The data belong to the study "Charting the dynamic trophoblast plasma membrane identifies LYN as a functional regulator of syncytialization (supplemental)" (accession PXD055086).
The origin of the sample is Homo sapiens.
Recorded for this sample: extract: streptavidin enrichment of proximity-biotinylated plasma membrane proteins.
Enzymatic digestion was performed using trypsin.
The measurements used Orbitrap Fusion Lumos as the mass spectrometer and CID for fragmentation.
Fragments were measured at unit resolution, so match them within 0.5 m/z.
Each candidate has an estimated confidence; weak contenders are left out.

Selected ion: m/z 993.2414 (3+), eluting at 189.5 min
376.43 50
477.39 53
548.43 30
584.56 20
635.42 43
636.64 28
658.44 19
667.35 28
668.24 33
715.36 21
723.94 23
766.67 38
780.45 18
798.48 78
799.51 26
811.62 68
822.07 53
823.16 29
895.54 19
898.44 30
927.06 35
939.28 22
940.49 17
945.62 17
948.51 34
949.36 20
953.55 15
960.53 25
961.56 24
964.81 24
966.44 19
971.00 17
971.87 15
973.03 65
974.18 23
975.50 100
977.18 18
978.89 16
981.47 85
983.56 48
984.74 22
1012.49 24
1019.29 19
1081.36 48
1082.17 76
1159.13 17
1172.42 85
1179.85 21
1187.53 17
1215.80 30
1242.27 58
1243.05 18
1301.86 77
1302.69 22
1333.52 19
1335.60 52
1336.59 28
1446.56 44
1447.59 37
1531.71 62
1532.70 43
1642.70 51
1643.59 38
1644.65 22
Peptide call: (+229.16)-GAILNISSGSGM(+15.99)LPVPLLTIYSATK(+229.16)
Confidence in the match: firm, 99%
Molecular formula: C129[13C]8H231N29[15N]2O39S | Monoisotopic mass: 2976.6975 Da | Mass error: +1.6 ppm | Matched intensity: 49% | Bonds covered: 13 of 24 | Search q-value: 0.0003 | Observed mass: 2976.702 Da
Ion assignments:
376.43 50 y1
477.39 53 y2
548.43 30 y3
584.56 20 b4
635.42 43 y4
636.64 28 ?
658.44 19 b12-H2O++
667.35 28 b12++
668.24 33 ?
715.36 21 ?
723.94 23 b13++
766.67 38 y12++
780.45 18 y5-H2O
798.48 78 y5
799.51 26 y5 M+1
811.62 68 b6
822.07 53 b15++
823.16 29 ?
895.54 19 ?
898.44 30 b7
927.06 35 b17++
939.28 22 ?
940.49 17 ?
945.62 17 ?
948.51 34 ?
949.36 20 ?
953.55 15 ?
960.53 25 ?
961.56 24 ?
964.81 24 ?
966.44 19 ?
971.00 17 ?
971.87 15 ?
973.03 65 ?
974.18 23 ?
975.50 100 ?
977.18 18 ?
978.89 16 ?
981.47 85 ?
983.56 48 b18++
984.74 22 ?
1012.49 24 y7
1019.29 19 ?
1081.36 48 ?
1082.17 76 ?
1159.13 17 ?
1172.42 85 b21++
1179.85 21 ?
1187.53 17 ?
1215.80 30 b22++
1242.27 58 b23-H2O++
1243.05 18 ?
1301.86 77 b24++
1302.69 22 ?
1333.52 19 ?
1335.60 52 y10
1336.59 28 y10 M+1
1446.56 44 ?
1447.59 37 ?
1531.71 62 y12
1532.70 43 y12 M+1
1642.70 51 ?
1643.59 38 ?
1644.65 22 ?